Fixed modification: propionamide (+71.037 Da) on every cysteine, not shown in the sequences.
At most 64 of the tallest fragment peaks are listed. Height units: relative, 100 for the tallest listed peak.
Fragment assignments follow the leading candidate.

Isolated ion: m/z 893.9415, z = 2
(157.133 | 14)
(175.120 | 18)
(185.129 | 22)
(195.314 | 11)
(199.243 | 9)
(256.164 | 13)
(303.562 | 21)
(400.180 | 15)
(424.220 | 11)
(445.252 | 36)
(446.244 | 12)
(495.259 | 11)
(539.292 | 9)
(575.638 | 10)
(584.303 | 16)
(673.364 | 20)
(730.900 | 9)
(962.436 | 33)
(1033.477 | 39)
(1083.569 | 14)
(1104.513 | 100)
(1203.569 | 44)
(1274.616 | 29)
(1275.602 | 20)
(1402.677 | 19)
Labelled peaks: 157.13 is a2, 175.12 is y1, 185.13 is b2, 256.16 is b3, 424.22 is b5-H2O, 445.25 is y5, 495.26 is b6-H2O, 584.30 is b7, 673.36 is y7, 962.44 is y9, 1033.48 is y10, 1104.51 is y11, 1203.57 is y12, 1274.62 is y13, 1402.68 is y15
Proposed peptide: LAAEGAAVAACDLDGAAAR
Match confidence: firm, 99%
Close rivals: nothing close
Theoretical neutral mass: 1785.8679 Da
Error: +0.3 ppm
Share of listed intensity explained: 76%
Backbone bonds with an ion: 11 of 18
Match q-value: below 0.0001
Protein match: (3R)-3-hydroxyacyl-CoA dehydrogenase (HSD17B8, A0AAF6DLJ3)
Protein positions: 29-47
Species: Bos taurus
Neutral mass: 1785.868 Da
Residues the ladder does not order: L1-A2, G5-A6, C11-D12, L13-D14, G15-A18

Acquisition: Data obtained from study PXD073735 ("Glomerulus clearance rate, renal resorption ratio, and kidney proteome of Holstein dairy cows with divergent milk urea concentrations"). The sample was obtained from Bos taurus. Recorded for this sample: strain: German Holstein; material: kidney cortex and medulla; medium: total mixed ration, 15% crude protein. The proteins were cleaved with trypsin. Instrument | Q Exactive HF.